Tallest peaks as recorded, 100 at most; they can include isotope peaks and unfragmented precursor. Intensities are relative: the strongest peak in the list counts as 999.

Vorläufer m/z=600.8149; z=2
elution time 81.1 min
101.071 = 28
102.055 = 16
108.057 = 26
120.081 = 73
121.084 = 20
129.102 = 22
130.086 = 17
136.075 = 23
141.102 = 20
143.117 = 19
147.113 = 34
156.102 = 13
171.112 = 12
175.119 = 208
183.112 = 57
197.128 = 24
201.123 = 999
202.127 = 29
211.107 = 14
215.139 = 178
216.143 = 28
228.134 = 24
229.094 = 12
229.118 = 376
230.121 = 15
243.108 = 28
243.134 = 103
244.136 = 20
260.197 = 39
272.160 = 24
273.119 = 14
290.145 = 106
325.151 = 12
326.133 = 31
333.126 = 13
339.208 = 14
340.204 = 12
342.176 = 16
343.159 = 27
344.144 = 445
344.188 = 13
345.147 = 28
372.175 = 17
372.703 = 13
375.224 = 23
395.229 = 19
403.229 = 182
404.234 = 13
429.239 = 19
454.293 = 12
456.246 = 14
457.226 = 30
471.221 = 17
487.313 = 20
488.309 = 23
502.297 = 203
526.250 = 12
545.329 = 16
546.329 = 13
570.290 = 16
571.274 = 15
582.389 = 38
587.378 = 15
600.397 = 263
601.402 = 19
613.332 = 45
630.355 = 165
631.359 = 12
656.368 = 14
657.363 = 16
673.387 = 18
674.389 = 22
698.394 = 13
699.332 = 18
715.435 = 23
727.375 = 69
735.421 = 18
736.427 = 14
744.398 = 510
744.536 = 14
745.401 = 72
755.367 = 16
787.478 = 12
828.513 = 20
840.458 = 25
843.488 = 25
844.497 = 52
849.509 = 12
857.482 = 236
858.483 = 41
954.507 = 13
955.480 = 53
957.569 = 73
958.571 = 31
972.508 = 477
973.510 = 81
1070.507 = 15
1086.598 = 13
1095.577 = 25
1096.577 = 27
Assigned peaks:
175.12 y1
290.15 y2
403.23 y3
502.30 y4
630.36 y5
744.40 y6
372.70 y6²⁺
857.48 y7
972.51 y8
229.12 b2
344.14 b3
457.23 b4
571.27 b5
699.33 b6
273.12 y2-NH3
613.33 y5-NH3
727.38 y6-NH3
840.46 y7-NH3
954.51 y8-H2O
955.48 y8-NH3
211.11 b2-H2O
326.13 b3-H2O
201.12 a2
228.13 int LN
243.11 int NQ
342.18 int NQV
343.16 int DLN
456.25 int LDLN
471.22 int DLNQ
101.07 Imm-Q
202.13 a2 iso1
230.12 b2 iso1
345.15 b3 iso1
404.23 y3 iso1
631.36 y5 iso1
745.40 y6 iso1
858.48 y7 iso1
973.51 y8 iso1
Leading candidate: DLDLNQVLDR
Assignment confidence: 99%
Molecular formula: C50H85N15O19
Calculated monoisotopic mass: 1199.6146 Da
Share of listed intensity explained: 72%
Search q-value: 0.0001
Source protein: ABC transporter E family member 2 (AXG93_242s1020, A0A176VNR2)
Stretches of unproven order: D1-L2

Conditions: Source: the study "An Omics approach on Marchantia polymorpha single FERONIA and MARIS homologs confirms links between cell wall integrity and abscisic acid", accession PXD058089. The sample was sourced from Marchantia polymorpha. Sample conditions: run type: fraction series; material: thallus with rhizoids; pooled conditions: Tak-1, Tak-2, Mpfer-1, Mpmri-1; extract: strong cation exchange fractionation; fraction: SCX fraction 5. Protein cleavage by trypsin. MS instrument: Q Exactive Plus | fragmentation: HCD.